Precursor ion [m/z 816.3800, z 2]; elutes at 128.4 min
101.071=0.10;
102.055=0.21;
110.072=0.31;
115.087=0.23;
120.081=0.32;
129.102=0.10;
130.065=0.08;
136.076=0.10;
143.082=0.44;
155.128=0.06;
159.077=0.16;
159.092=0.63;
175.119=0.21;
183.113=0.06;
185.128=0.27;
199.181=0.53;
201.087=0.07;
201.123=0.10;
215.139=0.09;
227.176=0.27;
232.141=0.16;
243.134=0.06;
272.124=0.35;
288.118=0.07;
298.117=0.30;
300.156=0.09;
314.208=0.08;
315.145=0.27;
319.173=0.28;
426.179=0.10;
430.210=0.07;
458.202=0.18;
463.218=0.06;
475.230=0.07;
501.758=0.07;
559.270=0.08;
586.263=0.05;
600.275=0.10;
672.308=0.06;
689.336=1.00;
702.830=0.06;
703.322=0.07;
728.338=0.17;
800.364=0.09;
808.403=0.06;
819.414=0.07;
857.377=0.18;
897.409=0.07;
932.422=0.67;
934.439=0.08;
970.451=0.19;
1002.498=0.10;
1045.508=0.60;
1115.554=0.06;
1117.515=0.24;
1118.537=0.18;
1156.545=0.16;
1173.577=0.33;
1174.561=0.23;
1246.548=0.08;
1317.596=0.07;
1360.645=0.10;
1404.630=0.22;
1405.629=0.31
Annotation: 175.119 is y1 | 232.141 is y2 | 319.173 is y3 | 689.336 is y6 | 932.422 is y8 | 1045.508 is y9 | 143.082 is b2 | 272.124 is b3 | 458.202 is b4 | 586.263 is b5 | 672.308 is y6-17 | 800.364 is y7-17 | 1156.545 is y10-17 | 115.087 is a2 | 430.210 is a4 | 201.087 is internal AE | 315.145 is internal WQ | 101.071 is Q immonium | 102.055 is E immonium | 159.092 is W immonium
Candidates, best first:
#1 AAEWQLDQPSWSGR at M+1: 0.75
#2 AAEWQ[+0.9840]LDQPSWSGR: 0.15
Neutral mass: 1630.745 Da (M+1 peak)

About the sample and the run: This sample is of Homo sapiens origin. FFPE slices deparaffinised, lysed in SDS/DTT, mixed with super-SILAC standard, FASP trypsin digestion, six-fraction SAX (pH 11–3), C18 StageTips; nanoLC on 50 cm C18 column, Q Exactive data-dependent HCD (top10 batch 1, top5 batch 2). Sample details: material: formalin-fixed paraffin-embedded tumor tissue; clinical group: diffuse large B-cell lymphoma; mixed: patient tumor and super-SILAC cell line standard; extract: tryptic peptides, strong anion exchange fractionation. Enzyme used for proteolysis: trypsin. The fragments were produced by HCD.